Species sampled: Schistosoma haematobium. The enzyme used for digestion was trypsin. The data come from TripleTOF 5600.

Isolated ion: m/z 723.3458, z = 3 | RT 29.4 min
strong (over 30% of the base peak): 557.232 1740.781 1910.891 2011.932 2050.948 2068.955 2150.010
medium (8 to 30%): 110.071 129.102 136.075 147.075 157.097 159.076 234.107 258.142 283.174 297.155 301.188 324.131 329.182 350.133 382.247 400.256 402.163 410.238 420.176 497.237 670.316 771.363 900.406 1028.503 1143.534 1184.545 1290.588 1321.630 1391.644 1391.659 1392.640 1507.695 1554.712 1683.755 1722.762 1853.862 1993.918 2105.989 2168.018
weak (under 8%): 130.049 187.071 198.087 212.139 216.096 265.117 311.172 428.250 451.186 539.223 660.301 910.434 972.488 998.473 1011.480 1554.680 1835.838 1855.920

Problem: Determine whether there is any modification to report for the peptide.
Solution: None to report.

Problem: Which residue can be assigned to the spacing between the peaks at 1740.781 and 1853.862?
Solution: Gap 113.081: leucine or isoleucine (L/I), residue mass 113.084.

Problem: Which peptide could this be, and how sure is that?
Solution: VGTGLGEYTFDKETLHGESQ (very high)

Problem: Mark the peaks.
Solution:
  147.08 y1
  234.11 y2
  420.18 y4
  557.23 y5
  670.32 y6
  771.36 y7
  900.41 y8
  1028.50 y9
  1143.53 y10
  1290.59 y11
  1391.64 y12
  1554.71 y13
  1683.76 y14
  1740.78 y15
  1853.86 y16
  1910.89 y17
  2011.93 y18
  2068.96 y19
  157.10 b2
  258.14 b3
  428.25 b5
  1011.48 b19^2
  130.05 y1-17
  216.10 y2-18
  402.16 y4-18
  539.22 y5-18
  1722.76 y15-18
  1835.84 y16-18
  1993.92 y18-18
  2050.95 y19-18
  297.16 b4-18
  410.24 b5-18
  129.10 a2
  400.26 a5
  2168.02 p
  159.08 GT internal
  187.07 GE internal
  265.12 YT internal
  324.13 HGE internal
  329.18 GTGL internal
  350.13 GEY internal
  451.19 GEYT internal
  110.07 imm. H
  136.08 imm. Y
  1392.64 y12+i

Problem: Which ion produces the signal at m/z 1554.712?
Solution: m/z 1554.712: y13, the last 13 residues (YTFDKETLHGESQ), charge 1+.

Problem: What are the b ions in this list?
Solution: b2, b3, b5 and b19.

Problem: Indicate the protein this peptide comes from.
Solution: Ferritin (MS3_08059, A0A094ZYX2), residues 173 to 192 (shared; other genes: 1).

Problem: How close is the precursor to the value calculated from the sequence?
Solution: The calculated value is m/z 723.3429, and the resulting error is +4.0 ppm.